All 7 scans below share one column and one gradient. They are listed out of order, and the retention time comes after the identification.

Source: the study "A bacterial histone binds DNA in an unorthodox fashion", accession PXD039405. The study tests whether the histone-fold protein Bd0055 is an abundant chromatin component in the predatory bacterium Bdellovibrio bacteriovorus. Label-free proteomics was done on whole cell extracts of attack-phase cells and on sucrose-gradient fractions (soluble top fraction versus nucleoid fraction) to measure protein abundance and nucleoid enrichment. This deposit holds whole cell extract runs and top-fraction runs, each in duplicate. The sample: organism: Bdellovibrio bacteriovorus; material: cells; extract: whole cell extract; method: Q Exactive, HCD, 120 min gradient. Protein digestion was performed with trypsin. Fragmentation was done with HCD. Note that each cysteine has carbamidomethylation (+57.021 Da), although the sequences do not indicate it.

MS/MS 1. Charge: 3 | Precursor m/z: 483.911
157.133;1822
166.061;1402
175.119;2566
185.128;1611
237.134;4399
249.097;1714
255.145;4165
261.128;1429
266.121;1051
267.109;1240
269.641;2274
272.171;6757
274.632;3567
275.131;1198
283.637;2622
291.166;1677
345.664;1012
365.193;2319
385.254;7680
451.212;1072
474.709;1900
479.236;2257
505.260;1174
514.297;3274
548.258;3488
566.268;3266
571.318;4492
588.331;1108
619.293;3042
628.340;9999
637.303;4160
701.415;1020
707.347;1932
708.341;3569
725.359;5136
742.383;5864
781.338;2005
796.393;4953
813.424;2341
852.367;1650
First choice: VHQNSAANGGELPR
Assignment confidence: 0.99
Fragment assignments: {"628.340": "y6", "385.254": "y3", "272.171": "y2", "742.383": "y7", "725.359": "y7-NH3", "796.393": "y8-NH3", "571.318": "y5", "237.134": "b2", "255.145": "y2-NH3", "637.303": "b6", "708.341": "b7", "274.632": "b5-H2O^2", "548.258": "b5-H2O", "514.297": "y4", "566.268": "b5", "619.293": "b6-H2O", "283.637": "b5^2", "175.119": "y1", "813.424": "y8", "365.193": "b3", "479.236": "b4"}
Retention time: 39.0 min

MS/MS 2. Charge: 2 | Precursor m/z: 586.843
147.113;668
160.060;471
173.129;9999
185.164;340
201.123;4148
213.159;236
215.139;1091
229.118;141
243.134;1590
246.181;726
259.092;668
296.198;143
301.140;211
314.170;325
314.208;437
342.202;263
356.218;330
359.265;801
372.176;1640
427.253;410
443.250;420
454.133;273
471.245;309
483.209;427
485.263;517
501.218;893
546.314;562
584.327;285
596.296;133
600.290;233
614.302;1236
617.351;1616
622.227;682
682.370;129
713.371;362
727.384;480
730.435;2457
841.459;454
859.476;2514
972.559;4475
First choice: LEISLDLLEK
Assignment confidence: 0.98
Fragment assignments: {"730.435": "y6", "617.351": "y5", "243.134": "b2", "215.139": "a2", "147.113": "y1", "443.250": "b4", "356.218": "b3"}
Retention time: 129.0 min

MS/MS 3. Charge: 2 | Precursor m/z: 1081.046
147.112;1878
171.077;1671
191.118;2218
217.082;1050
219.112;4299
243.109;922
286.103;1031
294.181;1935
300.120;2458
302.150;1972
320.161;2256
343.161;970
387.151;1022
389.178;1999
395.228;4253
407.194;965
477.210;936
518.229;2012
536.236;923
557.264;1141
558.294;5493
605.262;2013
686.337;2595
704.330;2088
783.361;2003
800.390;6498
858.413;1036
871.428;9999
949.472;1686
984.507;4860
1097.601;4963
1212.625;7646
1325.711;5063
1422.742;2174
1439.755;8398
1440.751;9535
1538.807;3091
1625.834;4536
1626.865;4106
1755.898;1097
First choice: FATSESVNLDLLANQYTFK
Assignment confidence: 0.99
Fragment assignments: {"871.428": "y7", "1440.751": "y12 M+1", "1439.755": "y12", "1212.625": "y10", "800.390": "y6", "558.294": "y4", "1325.711": "y11", "1097.601": "y9", "984.507": "y8", "1625.834": "y14", "219.112": "b2", "395.228": "y3", "1538.807": "y13", "320.161": "b3", "191.118": "a2", "1422.742": "y12-NH3", "704.330": "b7-H2O", "605.262": "b6-H2O", "518.229": "b5-H2O", "783.361": "y6-NH3", "389.178": "b4-H2O", "302.150": "b3-H2O", "294.181": "y2", "147.112": "y1", "949.472": "b9", "217.082": "internal SE", "343.161": "internal NLD", "407.194": "b4", "477.210": "internal ANQY", "536.236": "b5", "243.109": "internal NQ"}
Retention time: 128.6 min

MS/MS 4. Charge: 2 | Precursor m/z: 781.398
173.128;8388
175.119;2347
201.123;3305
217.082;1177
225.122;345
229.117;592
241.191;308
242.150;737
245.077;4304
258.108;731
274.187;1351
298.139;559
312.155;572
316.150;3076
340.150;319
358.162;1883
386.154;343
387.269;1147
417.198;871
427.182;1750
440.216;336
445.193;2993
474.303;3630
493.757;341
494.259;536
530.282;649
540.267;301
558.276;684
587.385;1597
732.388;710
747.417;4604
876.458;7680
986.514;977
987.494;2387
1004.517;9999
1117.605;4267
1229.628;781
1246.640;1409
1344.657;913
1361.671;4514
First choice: SIDELQECISLVR
Assignment confidence: 0.99
Fragment assignments: {"1004.517": "y8", "173.128": "a2", "876.458": "y7", "747.417": "y6", "1361.671": "y11", "245.077": "internal DE", "1117.605": "y9", "474.303": "y4", "201.123": "b2", "316.150": "b3", "445.193": "b4", "987.494": "y8-NH3", "175.119": "y1", "358.162": "internal IDE", "427.182": "b4-H2O", "587.385": "y5", "1246.640": "y10", "274.187": "y2", "217.082": "internal DE-CO", "387.269": "y3", "986.514": "y8-H2O", "417.198": "a4", "1229.628": "y10-NH3", "242.150": "internal LQ", "258.108": "internal QE", "558.276": "b5", "530.282": "a5", "229.117": "internal ID", "298.139": "b3-H2O", "493.757": "y8-H2O^2", "340.150": "internal IDE-H2O", "540.267": "b5-H2O"}
Retention time: 118.9 min

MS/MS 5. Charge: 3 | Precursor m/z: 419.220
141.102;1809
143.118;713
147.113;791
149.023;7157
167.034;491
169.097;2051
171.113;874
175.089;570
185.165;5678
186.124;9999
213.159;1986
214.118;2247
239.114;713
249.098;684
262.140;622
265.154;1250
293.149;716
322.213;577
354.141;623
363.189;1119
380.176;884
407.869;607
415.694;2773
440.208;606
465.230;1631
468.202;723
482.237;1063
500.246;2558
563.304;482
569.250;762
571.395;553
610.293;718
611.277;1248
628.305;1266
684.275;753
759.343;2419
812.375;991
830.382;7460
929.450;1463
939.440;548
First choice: NVIVAMQHTDK
Assignment confidence: 0.99
Fragment assignments: {"186.124": "a2", "830.382": "y7", "185.165": "internal VI-CO", "415.694": "y7^2", "500.246": "y4", "759.343": "y6", "214.118": "b2", "213.159": "internal VI", "465.230": "y8^2", "929.450": "y8", "628.305": "y5", "611.277": "y5-NH3", "363.189": "y3", "482.237": "y4-H2O", "812.375": "y7-H2O", "380.176": "y6^2", "171.113": "internal VA", "147.113": "y1", "468.202": "internal AMQH", "610.293": "y5-H2O", "143.118": "internal VA-CO", "239.114": "internal HT", "354.141": "internal HTD", "262.140": "y2"}
Retention time: 51.8 min

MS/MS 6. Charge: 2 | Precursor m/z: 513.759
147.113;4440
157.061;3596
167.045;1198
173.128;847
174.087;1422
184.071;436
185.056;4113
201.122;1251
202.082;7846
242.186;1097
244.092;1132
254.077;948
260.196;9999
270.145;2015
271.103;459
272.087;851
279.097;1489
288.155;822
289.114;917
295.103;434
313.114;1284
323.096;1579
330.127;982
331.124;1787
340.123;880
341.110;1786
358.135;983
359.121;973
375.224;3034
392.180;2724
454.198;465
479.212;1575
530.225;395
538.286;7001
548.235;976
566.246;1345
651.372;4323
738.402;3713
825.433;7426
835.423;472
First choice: SNSSIYDIK
Assignment confidence: 0.99
Fragment assignments: {"260.196": "y2", "202.082": "b2", "825.433": "y7", "538.286": "y4", "147.113": "y1", "651.372": "y5", "185.056": "b2-NH3", "738.402": "y6", "375.224": "y3", "392.180": "internal IYD", "270.145": "internal SSI-H2O", "479.212": "internal SIYD", "279.097": "internal YD", "174.087": "a2", "201.122": "internal SI", "242.186": "y2-H2O", "358.135": "b4-H2O", "359.121": "b4-NH3", "289.114": "b3", "272.087": "b3-NH3", "173.128": "internal SI-CO", "288.155": "internal SSI", "271.103": "b3-H2O", "184.071": "b2-H2O"}
Retention time: 63.4 min

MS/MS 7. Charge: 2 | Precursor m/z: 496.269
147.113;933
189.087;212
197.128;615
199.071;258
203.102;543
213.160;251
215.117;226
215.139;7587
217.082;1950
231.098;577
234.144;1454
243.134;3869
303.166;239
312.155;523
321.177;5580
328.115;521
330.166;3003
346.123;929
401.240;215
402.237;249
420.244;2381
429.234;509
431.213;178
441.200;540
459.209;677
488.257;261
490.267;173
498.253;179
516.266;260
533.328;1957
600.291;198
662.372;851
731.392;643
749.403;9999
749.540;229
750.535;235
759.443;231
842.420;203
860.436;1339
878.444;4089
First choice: IESELVSSK
Assignment confidence: 0.99
Fragment assignments: {"749.403": "y7", "215.139": "a2", "321.177": "y3", "878.444": "y8", "243.134": "b2", "330.166": "b3", "420.244": "y4", "533.328": "y5", "217.082": "internal ES", "234.144": "y2", "860.436": "y8-H2O", "147.113": "y1", "346.123": "internal ESE", "662.372": "y6", "459.209": "b4", "731.392": "y7-H2O", "441.200": "b4-H2O", "312.155": "b3-H2O", "328.115": "internal ESE-H2O", "429.234": "internal SELV", "199.071": "internal ES-H2O", "213.160": "internal LV", "402.237": "y4-H2O", "303.166": "y3-H2O", "189.087": "internal ES-CO", "431.213": "y8-NH3^2"}
Retention time: 52.9 min